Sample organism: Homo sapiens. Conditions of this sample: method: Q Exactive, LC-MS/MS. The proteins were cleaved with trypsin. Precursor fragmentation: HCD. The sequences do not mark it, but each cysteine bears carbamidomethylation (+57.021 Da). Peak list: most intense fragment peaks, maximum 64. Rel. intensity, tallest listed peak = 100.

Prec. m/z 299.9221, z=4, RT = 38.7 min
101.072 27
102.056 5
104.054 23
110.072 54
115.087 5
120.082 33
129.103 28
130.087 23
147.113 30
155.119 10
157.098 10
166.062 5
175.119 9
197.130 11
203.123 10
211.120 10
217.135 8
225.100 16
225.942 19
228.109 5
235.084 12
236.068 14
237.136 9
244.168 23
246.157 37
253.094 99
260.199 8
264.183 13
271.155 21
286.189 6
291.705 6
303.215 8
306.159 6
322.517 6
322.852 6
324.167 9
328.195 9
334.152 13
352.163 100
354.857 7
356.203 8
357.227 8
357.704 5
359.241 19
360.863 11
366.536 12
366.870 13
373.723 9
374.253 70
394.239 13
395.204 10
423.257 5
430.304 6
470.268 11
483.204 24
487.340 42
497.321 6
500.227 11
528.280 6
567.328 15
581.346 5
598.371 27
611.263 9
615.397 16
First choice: VDHVMQLARK (secure, 99%)
Monoisotopic mass: 1195.6496 Da
Precursor error: +8.1 ppm
Cleavages seen: 9 of 9
Protein match: ATP-binding cassette sub-family B member 10, mitochondrial (ABCB10, Q9NRK6)
Residues: 381-390
Observed mass: 1195.659 Da
Ion assignments: b3 (352.163); int DH (253.094); y3 (374.253); immonium H (110.072); y4 (487.340); y1 (147.113); y1-H2O (129.103); immonium Q (101.072); y5-NH3 (598.371); int DHVM (483.204); immonium M (104.054); y1-NH3 (130.087); int DH-CO (225.100); y5 (615.397); b3-H2O (334.152); y9+++ isotope (366.870); y9+++ (366.536); y8+++ (328.195); y6++ (373.723); a3 (324.167); int HV (237.136); y2 (303.215); y3-NH3 (357.227); y2-NH3 (286.189); y7++ (423.257)